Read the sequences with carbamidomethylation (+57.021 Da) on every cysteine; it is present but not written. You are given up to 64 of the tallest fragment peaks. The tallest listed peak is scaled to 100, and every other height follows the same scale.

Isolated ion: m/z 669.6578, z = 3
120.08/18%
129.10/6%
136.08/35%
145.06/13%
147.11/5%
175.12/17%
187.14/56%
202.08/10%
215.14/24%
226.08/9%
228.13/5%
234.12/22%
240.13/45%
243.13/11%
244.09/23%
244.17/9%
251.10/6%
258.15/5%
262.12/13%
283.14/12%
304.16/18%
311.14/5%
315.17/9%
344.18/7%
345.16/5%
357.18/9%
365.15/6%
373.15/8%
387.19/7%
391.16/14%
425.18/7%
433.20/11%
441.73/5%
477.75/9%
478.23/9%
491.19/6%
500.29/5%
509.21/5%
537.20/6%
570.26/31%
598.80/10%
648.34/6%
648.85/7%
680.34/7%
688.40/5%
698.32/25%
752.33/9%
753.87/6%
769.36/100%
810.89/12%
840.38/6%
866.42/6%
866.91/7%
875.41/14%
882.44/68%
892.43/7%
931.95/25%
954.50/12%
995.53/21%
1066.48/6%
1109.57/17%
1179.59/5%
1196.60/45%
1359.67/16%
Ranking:
1) [Carbamyl]-TLENFYSNLIAQHEER (prob. 99%)
Mods: carbamylation on the N-terminus
Calculated mass: 2005.9494 Da
Mass error: +1.1 ppm
Bond coverage: 15 of 15
Species: Homo sapiens
Order not shown by the fragments: none
Assignments: 175.12 y1, 304.16 y2, 433.20 y3, 570.26 y4, 698.32 y5, 769.36 y6, 882.44 y7, 441.73 y7²⁺, 995.53 y8, 1109.57 y9, 1196.60 y10, 598.80 y10²⁺, 1359.67 y11, 680.34 y11²⁺, 753.87 y12²⁺, 810.89 y13²⁺, 875.41 y14²⁺, 931.95 y15²⁺, 145.06 b1, 258.15 b2, 387.19 b3, 752.33 y6-NH3, 1179.59 y10-NH3, 866.91 y14-NH3²⁺, 240.13 b2-H2O, 202.08 internal SN, 215.14 internal LE-CO, 226.08 internal EN-H2O, 228.13 internal NL, 234.12 internal NF-CO, 243.13 internal LE, 244.09 internal EN, 251.10 internal YS, 262.12 internal NF, 283.14 internal FY-CO, 311.14 internal FY, 315.17 internal SNL, 357.18 internal LEN, 365.15 internal YSN, 373.15 internal ENF-H2O, 391.16 internal ENF, 425.18 internal NFY, 478.23 internal YSNL, 120.08 imm. F, 136.08 imm. Y

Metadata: Sample origin: Homo sapiens. The sample: clinical group: histologically normal; time: adult; material: CD4+ T cells; extract: basic reversed-phase peptide fractionation; method: basic reversed-phase fractionation, LTQ Orbitrap Elite; fraction: 19. Spectra were acquired by HCD fragmentation.